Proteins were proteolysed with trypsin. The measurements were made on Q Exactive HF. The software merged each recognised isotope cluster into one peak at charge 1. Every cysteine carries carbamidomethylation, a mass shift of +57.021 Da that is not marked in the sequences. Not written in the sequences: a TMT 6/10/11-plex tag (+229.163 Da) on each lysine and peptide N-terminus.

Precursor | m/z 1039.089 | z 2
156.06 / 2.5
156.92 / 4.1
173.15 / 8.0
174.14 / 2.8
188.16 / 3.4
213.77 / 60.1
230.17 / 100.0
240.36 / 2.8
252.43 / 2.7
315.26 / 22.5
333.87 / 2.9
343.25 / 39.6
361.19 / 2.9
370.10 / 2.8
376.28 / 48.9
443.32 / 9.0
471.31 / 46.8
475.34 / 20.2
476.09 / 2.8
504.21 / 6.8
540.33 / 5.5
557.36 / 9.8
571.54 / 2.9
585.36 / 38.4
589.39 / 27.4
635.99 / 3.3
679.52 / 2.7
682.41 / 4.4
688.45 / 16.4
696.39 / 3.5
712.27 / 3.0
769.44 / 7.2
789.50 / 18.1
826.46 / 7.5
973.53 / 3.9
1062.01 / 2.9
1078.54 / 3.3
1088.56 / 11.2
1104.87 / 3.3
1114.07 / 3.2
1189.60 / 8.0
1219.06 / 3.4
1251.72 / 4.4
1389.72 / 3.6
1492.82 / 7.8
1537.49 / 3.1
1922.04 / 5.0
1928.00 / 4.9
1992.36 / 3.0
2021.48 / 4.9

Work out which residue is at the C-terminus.
That is lysine (K).

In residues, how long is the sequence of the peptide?
15 residues.

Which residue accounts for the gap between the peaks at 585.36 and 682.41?
Peak-to-peak difference 97.05; matches proline (P), residue mass 97.05.

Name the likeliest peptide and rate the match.
LQNPSGFDTVTVNVK
Certainty: confident, 99%

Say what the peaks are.
376.28 y(1), 475.34 y(2), 589.39 y(3), 688.45 y(4), 789.50 y(5), 1251.72 y(9), 1492.82 y(12), 343.25 b(1), 471.31 b(2), 585.36 b(3), 682.41 b(4), 769.44 b(5), 826.46 b(6), 973.53 b(7), 1088.56 b(8), 1189.60 b(9), 1389.72 b(11), 315.26 a(1), 443.32 a(2), 557.36 a(3), 504.21 int PSGFD, 230.17 intact tag

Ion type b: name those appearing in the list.
b1, b2, b3, b4, b5, b6, b7, b8, b9 and b11.